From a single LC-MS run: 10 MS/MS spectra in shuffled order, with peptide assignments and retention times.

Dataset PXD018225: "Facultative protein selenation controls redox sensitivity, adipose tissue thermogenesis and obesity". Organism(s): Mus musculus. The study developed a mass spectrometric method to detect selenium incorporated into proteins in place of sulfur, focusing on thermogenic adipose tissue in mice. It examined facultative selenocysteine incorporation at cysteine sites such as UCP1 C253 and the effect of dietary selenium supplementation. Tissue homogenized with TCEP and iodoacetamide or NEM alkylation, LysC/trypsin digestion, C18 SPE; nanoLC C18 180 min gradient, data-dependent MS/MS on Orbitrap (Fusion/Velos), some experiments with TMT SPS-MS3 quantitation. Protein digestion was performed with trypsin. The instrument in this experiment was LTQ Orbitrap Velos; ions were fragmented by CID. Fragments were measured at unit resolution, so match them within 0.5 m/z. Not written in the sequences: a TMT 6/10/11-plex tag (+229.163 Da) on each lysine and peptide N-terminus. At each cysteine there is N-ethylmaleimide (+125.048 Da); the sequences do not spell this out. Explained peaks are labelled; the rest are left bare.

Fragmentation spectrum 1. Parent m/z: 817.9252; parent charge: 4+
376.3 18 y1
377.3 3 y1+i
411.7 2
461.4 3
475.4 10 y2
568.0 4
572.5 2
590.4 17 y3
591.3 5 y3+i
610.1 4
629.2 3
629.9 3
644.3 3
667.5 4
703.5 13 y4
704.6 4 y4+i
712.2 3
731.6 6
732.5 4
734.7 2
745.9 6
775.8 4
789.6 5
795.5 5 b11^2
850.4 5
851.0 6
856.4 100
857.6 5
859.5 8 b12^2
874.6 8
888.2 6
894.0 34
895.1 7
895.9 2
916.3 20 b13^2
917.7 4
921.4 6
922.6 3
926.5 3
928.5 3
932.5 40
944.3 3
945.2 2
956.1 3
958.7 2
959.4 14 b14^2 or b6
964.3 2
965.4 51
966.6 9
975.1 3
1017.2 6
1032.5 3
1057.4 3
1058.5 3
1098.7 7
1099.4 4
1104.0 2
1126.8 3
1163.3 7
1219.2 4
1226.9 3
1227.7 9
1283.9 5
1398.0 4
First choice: EMAEIRDQMQQQLSDYEQLLDVK (secure)
Recorded at 125.9 min

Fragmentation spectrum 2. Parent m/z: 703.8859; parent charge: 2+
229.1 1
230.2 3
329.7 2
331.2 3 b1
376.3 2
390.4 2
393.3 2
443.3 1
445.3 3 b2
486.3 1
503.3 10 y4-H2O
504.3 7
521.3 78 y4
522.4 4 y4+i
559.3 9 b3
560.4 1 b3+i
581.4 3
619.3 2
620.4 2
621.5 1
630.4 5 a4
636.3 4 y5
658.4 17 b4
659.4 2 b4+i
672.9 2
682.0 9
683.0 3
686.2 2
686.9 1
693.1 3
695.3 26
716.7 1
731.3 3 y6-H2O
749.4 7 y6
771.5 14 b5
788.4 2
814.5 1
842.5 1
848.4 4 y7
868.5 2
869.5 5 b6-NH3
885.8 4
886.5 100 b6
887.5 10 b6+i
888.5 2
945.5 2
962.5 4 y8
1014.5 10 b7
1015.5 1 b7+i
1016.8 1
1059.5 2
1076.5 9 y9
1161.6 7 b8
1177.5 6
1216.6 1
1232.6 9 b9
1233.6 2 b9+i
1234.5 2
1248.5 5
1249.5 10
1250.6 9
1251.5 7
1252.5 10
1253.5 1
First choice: TNNVIDQFAR (secure)
Recorded at 32.7 min

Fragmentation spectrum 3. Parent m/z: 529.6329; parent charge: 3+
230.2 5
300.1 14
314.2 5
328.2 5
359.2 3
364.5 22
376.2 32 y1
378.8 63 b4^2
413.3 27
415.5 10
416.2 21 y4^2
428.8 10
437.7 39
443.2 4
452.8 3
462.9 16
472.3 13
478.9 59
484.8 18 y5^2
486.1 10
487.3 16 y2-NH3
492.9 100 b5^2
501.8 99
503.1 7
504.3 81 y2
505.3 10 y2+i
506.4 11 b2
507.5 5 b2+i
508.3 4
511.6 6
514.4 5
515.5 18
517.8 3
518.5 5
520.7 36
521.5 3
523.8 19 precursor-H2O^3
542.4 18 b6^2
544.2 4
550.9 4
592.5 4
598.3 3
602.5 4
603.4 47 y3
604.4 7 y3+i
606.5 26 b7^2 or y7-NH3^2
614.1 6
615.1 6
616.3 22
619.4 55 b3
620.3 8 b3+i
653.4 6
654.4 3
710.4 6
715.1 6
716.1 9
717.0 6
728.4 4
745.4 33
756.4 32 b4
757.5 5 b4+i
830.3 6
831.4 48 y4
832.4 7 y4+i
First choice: EFLHCVQK (secure)
Recorded at 39.0 min

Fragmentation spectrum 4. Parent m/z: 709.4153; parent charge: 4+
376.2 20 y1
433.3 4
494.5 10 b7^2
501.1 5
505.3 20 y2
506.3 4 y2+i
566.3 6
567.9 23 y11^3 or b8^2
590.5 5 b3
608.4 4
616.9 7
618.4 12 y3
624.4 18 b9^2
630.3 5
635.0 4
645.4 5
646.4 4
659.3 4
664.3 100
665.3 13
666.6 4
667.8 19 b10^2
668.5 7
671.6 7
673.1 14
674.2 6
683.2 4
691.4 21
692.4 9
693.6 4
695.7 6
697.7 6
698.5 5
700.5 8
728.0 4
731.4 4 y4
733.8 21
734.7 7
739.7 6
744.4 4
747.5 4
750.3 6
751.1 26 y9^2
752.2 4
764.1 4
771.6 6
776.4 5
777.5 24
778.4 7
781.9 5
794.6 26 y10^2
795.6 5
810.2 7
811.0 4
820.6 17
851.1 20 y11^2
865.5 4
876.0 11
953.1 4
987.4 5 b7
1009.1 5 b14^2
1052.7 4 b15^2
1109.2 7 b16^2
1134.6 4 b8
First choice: VNFPENGFLSPDKLSLLEK (secure)
Recorded at 117.5 min

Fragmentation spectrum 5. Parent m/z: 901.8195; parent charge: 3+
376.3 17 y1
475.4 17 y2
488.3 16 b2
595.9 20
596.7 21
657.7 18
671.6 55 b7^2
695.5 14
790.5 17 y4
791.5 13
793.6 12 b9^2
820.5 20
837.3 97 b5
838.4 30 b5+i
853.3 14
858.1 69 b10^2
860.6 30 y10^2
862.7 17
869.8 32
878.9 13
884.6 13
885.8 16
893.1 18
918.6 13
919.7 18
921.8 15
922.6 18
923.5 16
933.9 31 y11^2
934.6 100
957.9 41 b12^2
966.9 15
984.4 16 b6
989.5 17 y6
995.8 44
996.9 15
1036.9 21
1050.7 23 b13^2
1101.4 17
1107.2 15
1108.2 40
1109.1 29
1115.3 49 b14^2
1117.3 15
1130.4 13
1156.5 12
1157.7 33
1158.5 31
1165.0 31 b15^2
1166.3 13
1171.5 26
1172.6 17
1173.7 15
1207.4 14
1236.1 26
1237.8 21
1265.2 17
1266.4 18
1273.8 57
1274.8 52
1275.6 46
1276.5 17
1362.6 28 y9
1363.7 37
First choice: EEYADFKPFEQAWEVK (secure)
Recorded at 84.3 min

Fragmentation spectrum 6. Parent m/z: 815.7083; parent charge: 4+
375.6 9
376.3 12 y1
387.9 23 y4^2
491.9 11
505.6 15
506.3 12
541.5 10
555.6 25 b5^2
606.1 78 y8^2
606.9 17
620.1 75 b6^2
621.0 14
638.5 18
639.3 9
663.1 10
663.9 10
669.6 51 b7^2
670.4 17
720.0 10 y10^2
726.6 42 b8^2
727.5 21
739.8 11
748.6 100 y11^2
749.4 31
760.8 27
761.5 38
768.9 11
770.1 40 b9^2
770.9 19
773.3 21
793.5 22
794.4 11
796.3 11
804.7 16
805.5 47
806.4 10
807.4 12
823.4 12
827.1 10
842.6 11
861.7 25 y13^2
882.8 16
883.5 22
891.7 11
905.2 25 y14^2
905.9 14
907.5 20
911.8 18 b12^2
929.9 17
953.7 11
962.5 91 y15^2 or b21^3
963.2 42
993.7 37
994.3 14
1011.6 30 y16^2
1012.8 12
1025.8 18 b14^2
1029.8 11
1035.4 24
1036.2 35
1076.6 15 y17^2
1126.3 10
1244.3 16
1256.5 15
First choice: KYPYVEVNSILGIDSAYDQNRK (secure)
Recorded at 73.5 min

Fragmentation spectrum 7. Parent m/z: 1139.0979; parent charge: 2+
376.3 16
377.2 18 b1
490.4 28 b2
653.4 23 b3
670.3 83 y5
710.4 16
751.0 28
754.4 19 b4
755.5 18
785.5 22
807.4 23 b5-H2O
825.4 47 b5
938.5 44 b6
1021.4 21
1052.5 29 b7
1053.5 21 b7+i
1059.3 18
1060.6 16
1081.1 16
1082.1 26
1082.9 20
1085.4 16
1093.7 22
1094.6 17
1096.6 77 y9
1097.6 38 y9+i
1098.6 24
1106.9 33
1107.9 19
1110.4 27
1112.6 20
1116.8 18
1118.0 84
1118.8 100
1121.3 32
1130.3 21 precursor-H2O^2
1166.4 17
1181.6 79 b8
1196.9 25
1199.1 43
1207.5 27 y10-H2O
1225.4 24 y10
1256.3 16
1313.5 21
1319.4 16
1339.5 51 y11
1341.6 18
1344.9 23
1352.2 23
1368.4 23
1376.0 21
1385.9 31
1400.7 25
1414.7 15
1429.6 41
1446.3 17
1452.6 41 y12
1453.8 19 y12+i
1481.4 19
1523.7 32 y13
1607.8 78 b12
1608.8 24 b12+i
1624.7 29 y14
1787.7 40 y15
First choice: FIYTALNEPTIDYGFQR (secure)
Recorded at 100.0 min

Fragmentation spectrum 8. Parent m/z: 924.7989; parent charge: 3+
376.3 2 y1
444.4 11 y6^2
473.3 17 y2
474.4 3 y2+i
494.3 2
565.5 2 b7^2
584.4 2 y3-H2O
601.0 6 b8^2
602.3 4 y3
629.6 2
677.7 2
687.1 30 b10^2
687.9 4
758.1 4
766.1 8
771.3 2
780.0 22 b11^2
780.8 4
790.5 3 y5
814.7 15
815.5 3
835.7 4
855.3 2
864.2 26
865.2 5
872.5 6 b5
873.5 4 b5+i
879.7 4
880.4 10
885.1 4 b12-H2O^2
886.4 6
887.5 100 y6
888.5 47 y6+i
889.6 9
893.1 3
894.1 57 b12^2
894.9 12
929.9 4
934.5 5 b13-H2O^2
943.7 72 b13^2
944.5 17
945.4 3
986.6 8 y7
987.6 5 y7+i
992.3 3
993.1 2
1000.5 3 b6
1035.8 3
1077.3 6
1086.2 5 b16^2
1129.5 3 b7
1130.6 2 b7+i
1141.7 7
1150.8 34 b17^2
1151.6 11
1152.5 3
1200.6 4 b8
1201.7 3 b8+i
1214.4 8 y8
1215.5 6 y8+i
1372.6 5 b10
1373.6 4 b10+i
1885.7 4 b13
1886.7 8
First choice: HYQTIQEAGDWCVPSTEPK (secure)
Recorded at 51.3 min

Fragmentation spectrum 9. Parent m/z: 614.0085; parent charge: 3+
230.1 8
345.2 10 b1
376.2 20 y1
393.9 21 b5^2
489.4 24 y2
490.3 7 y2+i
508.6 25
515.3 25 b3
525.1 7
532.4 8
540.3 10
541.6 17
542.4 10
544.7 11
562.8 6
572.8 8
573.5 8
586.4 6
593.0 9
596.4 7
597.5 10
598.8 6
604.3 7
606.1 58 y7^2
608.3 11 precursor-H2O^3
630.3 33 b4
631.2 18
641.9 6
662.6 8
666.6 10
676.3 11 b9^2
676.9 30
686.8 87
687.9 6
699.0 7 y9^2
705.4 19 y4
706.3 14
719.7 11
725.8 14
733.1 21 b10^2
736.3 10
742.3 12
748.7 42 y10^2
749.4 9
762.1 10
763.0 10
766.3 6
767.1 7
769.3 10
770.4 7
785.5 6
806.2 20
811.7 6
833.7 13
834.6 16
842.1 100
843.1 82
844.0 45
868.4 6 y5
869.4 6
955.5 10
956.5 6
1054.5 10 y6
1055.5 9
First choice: DVADRWYSEIK (secure)
Recorded at 43.5 min

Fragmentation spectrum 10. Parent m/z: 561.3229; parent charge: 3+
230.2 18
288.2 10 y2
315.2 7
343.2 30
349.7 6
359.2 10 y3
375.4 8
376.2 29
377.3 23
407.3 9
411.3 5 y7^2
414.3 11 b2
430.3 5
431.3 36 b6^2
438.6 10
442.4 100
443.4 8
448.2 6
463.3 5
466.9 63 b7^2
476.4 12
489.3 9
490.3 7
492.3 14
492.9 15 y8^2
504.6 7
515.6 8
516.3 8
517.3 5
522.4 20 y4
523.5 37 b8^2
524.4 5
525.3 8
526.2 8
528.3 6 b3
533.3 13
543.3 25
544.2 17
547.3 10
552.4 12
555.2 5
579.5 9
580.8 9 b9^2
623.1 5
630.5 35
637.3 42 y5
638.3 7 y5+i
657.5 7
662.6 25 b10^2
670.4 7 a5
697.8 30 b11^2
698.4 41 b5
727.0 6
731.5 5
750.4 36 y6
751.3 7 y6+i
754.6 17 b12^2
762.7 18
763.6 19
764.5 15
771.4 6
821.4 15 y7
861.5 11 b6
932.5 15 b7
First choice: ALNLGYALDYALR (secure)
Recorded at 105.2 min